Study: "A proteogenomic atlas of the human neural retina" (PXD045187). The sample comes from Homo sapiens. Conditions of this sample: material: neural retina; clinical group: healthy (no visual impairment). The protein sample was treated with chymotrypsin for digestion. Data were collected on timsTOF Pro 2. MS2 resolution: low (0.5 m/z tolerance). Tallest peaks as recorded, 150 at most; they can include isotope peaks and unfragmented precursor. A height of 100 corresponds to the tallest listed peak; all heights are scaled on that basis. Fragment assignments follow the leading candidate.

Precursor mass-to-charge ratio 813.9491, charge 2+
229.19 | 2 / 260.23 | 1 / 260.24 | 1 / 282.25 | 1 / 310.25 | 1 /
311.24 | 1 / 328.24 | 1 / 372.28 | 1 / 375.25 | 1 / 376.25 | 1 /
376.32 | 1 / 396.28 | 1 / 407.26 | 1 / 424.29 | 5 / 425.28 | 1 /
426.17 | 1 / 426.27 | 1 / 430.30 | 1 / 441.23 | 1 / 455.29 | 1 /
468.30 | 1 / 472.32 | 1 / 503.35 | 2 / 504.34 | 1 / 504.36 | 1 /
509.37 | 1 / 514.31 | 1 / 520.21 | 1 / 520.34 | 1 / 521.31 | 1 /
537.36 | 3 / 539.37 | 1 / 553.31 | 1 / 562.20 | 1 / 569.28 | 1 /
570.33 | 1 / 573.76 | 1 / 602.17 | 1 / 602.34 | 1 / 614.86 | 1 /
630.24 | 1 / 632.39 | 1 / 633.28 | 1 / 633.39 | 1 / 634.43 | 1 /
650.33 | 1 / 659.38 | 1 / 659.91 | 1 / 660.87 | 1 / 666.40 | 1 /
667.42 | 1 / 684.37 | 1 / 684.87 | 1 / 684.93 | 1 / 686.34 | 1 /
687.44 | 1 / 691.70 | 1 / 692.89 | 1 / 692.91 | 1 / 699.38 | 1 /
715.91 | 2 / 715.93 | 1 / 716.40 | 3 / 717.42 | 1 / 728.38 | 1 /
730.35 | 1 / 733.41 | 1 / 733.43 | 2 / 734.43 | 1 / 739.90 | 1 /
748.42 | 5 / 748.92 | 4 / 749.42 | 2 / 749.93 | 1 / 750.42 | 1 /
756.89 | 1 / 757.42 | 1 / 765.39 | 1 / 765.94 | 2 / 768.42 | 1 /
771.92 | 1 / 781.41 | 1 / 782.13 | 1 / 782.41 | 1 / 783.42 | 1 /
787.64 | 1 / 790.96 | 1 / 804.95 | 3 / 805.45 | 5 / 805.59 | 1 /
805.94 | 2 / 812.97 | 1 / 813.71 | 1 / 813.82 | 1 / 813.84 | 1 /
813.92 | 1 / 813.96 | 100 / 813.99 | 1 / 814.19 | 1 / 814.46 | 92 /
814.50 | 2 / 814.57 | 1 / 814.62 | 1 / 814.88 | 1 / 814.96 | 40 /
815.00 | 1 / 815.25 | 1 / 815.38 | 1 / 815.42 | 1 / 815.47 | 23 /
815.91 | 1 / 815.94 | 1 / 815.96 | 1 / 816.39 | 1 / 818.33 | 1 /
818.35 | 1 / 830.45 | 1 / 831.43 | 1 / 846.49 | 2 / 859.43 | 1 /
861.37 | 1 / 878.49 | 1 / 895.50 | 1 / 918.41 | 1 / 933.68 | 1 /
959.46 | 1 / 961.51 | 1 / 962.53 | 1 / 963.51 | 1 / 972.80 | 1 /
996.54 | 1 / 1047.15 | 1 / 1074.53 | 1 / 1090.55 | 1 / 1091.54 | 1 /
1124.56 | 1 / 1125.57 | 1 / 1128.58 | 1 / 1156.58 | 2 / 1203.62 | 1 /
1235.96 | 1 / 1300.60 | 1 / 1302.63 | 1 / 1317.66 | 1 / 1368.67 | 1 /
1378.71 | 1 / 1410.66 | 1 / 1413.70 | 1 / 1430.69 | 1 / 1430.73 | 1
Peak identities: 260.24 y2 +KL; 375.25 y3 +D; 503.35 y4 +K; 632.39 y5 +E; 733.43 y6 +T; 846.49 y7 +L; 961.51 y8 +D; 1090.55 y9 +E; 1203.62 y10 +I; 602.34 y10++; 1317.66 y11 +N; 659.38 y11++; 1430.73 y12 +I; 715.91 y12++; 765.39 y13++ +V; 310.25 b3 +PVI; 424.29 b4 +N; 537.36 b5 +I; 666.40 b6 +E; 781.41 b7 +D; 1124.56 b10 +LTE; 748.42 b13++ +KDK; 1300.60 y11-NH3; 650.33 y11-H2O++; 407.26 b4-NH3; 520.34 b5-NH3; 282.25 a3; 396.28 a4; 509.37 a5; 804.95 prec-H2O++; 425.28 b4 iso1; 504.34 y4 iso1; 633.28 y5 iso1; 667.42 b6 iso1; 734.43 y6 iso1; 1091.54 y9 iso1; 1125.57 b10 iso1
Interpretation: PVINIEDLTEKDKL [confident, 99%]
Modifications: none
Precursor mass error: -2.4 ppm
Intensity explained: 11%
Bonds covered: 13 of 13
Protein: Guanine nucleotide-binding protein G(T) subunit gamma-T1 (GNGT1, P63211)
Protein positions: 2-15
Protein's organism: Homo sapiens
Neutral mass: 1625.884 Da
Order taken from the database: none